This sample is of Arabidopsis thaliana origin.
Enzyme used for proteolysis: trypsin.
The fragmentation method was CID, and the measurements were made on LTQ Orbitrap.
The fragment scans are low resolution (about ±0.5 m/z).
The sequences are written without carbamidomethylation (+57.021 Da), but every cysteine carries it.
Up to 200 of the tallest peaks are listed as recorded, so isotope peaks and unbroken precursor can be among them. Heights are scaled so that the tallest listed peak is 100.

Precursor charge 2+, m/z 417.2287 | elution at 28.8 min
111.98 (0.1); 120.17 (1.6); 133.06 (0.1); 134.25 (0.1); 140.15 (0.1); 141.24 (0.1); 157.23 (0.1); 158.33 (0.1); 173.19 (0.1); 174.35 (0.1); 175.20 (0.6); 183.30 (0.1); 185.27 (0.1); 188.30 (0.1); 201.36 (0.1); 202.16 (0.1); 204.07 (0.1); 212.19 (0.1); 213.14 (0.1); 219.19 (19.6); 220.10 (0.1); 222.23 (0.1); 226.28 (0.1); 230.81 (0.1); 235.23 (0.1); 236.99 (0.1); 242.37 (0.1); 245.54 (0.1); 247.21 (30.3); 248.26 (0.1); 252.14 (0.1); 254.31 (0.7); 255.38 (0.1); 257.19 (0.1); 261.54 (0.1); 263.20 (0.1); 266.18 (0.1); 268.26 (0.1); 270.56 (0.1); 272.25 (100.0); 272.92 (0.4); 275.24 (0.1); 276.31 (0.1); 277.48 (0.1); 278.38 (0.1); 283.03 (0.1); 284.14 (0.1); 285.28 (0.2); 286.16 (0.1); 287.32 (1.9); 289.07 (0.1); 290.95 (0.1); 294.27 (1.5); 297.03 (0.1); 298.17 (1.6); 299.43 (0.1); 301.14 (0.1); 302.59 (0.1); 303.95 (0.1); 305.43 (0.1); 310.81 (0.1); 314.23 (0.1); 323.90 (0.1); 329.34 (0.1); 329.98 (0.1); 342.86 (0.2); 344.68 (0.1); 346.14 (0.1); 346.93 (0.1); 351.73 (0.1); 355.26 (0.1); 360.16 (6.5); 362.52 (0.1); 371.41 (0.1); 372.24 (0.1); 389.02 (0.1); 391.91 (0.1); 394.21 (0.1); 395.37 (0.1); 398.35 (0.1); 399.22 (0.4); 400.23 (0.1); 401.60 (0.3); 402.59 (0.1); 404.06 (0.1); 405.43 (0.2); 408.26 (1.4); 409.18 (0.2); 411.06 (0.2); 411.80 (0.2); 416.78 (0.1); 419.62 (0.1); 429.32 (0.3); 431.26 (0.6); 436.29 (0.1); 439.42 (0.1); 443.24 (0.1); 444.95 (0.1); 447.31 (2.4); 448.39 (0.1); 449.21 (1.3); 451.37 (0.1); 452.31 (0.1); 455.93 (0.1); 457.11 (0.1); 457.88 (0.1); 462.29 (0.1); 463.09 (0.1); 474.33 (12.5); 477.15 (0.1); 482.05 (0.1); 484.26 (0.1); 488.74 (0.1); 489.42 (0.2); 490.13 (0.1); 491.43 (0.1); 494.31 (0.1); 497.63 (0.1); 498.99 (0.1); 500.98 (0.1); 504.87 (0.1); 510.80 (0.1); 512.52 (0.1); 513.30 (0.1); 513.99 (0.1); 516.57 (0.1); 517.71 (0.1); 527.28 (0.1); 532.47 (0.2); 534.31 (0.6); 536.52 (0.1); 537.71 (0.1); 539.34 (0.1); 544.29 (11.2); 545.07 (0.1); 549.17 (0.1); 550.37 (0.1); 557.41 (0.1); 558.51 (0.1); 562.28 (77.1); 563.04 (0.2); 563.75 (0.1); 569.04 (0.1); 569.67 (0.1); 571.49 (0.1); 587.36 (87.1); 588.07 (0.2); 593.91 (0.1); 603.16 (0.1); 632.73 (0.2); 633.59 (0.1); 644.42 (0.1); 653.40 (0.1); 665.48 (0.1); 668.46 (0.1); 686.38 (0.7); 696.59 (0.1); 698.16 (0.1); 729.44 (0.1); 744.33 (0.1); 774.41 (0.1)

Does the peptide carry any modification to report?
No, none to report.

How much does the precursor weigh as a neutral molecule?
Mass (neutral) 832.443 Da, computed as (m/z − 1.00728) × 2.

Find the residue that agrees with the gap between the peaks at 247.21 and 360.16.
The separation is 112.95, consistent with leucine or isoleucine (L/I) at residue mass 113.08.

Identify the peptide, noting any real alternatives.
FVISDPR [98%]

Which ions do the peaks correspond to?
y2 +PR = 272.25; y4 +SD = 474.33; y5 +I = 587.36; b2 +FV = 247.21; b3 +I = 360.16; b4 +S = 447.31; b5 +D = 562.28; b5-H2O = 544.29; a2 = 219.19; b4 iso1 = 448.39

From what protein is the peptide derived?
Phototropin-2 (PHOT2, P93025), residues 391 to 397 (other genes whose proteins hold it: 1).

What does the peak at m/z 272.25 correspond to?
The ion at m/z 272.25 is y2, corresponding to the last 2 residues (PR), charge 1+.

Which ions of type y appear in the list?
y2, y4 and y5.

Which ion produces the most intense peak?
That peak, m/z 272.25, is y2: the last 2 residues (PR), charge 1+.